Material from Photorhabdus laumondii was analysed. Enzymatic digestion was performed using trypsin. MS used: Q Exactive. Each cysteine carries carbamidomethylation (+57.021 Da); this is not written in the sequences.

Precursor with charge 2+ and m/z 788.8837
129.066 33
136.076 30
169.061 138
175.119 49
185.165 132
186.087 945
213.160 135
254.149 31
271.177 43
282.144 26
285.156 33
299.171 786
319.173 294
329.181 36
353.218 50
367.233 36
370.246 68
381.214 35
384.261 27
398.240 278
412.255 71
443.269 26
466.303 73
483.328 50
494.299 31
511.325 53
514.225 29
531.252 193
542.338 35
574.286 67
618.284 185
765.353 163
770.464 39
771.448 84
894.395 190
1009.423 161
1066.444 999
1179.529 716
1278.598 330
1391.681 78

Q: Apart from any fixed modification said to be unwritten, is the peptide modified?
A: No modifications to list.

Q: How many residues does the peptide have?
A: The peptide is 15 residues long.

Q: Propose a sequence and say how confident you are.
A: GQIVLGDEFSPDGSR
P(correct): 0.99

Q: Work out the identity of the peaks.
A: 1066.444 (y10); 186.087 (b2); 299.171 (b3); 1179.529 (y11); 1278.598 (y12); 319.173 (y3); 398.240 (b4); 531.252 (y5); 894.395 (y8); 618.284 (y6); 765.353 (y7); 1009.423 (y9); 169.061 (b2-NH3); 213.160 (internal IV); 185.165 (internal IV-CO); 1391.681 (y13); 370.246 (a4); 511.325 (b5); 483.328 (a5); 175.119 (y1); 271.177 (a3); 381.214 (b4-NH3); 494.299 (b5-NH3); 514.225 (y5-NH3); 282.144 (b3-NH3)

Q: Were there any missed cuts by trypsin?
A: The peptide contains none.